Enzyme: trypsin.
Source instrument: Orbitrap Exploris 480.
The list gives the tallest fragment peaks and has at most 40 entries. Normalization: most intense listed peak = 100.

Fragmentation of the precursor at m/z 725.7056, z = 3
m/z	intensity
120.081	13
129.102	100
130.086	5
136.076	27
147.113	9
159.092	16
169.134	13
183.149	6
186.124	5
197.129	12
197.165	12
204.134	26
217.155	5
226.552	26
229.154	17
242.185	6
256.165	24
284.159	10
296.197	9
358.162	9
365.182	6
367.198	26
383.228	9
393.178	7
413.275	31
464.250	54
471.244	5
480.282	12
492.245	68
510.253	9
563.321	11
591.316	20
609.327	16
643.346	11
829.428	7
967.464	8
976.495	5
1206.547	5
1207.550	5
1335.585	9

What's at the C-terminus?
Lysine, symbol K.

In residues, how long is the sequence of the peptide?
17 amino acid residues.

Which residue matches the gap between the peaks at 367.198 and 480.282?
Spacing 113.084 -> leucine or isoleucine (L/I), residue mass 113.084.

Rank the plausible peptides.
KIIEDLKEDDFWYLYGK (prob. 0.99)

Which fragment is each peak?
  129.102 y1-H2O
  136.076 Y immonium
  204.134 y2
  367.198 y3
  159.092 W immonium
  120.081 F immonium
  169.134 b3-H2O(2+)
  480.282 y4
  643.346 y5
  358.162 int IED
  147.113 y1
  1335.585 y10
  967.464 y15(2+)
  829.428 y6
  242.185 b2
  186.124 y2-H2O
  130.086 y1-NH3
  976.495 y7
  1207.550 y9 M+1
  1206.547 y9
  471.244 int IIED